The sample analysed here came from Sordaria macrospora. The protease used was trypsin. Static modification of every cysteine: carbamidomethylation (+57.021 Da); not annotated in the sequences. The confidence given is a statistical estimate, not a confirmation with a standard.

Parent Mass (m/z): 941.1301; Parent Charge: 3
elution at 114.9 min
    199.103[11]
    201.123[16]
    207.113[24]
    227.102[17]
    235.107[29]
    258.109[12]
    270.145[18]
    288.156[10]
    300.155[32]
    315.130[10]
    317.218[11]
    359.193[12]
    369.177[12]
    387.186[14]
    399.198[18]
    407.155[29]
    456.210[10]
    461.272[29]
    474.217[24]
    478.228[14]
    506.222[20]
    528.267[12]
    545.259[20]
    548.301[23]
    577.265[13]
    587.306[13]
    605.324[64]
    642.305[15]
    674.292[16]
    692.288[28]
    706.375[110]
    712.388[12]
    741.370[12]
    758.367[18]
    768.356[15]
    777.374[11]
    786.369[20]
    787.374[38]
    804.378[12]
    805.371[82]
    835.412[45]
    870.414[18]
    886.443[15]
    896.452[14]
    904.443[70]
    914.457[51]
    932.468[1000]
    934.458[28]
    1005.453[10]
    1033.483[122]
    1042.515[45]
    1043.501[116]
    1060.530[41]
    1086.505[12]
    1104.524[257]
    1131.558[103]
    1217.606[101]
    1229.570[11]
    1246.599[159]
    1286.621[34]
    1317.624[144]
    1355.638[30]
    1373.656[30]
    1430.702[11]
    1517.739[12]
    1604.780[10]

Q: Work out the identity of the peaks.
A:
- 317.218: y_3
- 461.272: y_5
- 548.301: y_6
- 605.324: y_7
- 706.375: y_8
- 835.412: y_9
- 932.468: y_10
- 1060.530: y_11
- 1131.558: y_12
- 1246.599: y_13
- 1317.624: y_14
- 1430.702: y_15
- 1517.739: y_16
- 1604.780: y_17
- 235.107: b_2
- 407.155: b_4
- 506.222: b_5
- 577.265: b_6
- 692.288: b_7
- 805.371: b_8
- 904.443: b_9
- 1033.483: b_10
- 1104.524: b_11
- 1217.606: b_12
- 587.306: y_7-H2O
- 914.457: y_10-H2O
- 1042.515: y_11-H2O
- 1043.501: y_11-NH3
- 1229.570: y_13-NH3
- 787.374: b_8-H2O
- 886.443: b_9-H2O
- 1086.505: b_11-H2O
- 1286.621: b_13-H2O
- 1373.656: b_14-H2O
- 207.113: a_2
- 478.228: a_5
- 777.374: a_8
- 201.123: internal-LS
- 227.102: internal-PE
- 258.109: internal-ADA
- 270.145: internal-LSS-H2O
- 288.156: internal-LSS
- 300.155: internal-ADI
- 315.130: internal-DAQ
- 359.193: internal-ALSS
- 387.186: internal-SLAD
- 456.210: internal-QPET

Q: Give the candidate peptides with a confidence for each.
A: YAGDVADIVEALSSLADAQPETGSGSGLK, 99%

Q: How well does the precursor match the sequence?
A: Since the calculated m/z is 941.1294, the error works out to +0.7 ppm.

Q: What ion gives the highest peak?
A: mz=932.468; ion=y_10; description=the last 10 residues (PETGSGSGLK), charge 1+

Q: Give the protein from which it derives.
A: Glycoside hydrolase family 125 protein (SMACR_07631, A0A8S8ZT88), residues 332 to 360.

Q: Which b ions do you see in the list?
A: b2, b4, b5, b6, b7, b8, b9, b10, b11 and b12.